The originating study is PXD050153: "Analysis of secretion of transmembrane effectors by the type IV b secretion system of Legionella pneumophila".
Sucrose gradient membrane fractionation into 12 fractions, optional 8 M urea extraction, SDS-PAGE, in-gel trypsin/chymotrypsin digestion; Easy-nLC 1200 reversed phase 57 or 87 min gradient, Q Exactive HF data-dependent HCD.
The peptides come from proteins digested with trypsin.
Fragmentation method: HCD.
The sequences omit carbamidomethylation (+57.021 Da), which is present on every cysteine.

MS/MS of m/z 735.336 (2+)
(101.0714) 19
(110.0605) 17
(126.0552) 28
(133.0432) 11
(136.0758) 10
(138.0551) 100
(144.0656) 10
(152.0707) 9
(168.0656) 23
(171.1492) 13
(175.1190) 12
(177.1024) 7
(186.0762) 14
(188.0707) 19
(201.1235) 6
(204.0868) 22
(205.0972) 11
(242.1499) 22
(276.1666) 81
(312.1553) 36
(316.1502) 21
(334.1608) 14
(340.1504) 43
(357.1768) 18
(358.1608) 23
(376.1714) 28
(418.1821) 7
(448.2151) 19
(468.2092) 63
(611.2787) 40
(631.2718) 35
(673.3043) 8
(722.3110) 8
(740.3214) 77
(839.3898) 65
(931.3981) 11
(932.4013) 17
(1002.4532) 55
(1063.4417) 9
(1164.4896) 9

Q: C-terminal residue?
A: Arginine (R)

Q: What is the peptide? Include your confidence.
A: [Gln->pyro-Glu]-QDIQYVEYGDTR
Certainty: 0.90
Also possible: n/a

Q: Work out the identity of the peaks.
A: 175.1190: y1 +R, 276.1666: y2 +T, 448.2151: y4 +GD, 611.2787: y5 +Y, 740.3214: y6 +E, 839.3898: y7 +V, 1002.4532: y8 +Y, 340.1504: b3 +[Gln->pyro-Glu]-QDI, 468.2092: b4 +Q, 631.2718: b5 +Y, 722.3110: y6-18, 312.1553: a3, 242.1499: internal-IQ, 357.1768: internal-DIQ, 101.0714: imm(Q), 136.0758: imm(Y)

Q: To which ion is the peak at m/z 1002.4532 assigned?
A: The ion y8 gives the peak at m/z 1002.4532; it corresponds to the last 8 residues (YVEYGDTR), charge 1+.

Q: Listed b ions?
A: b3, b4 and b5.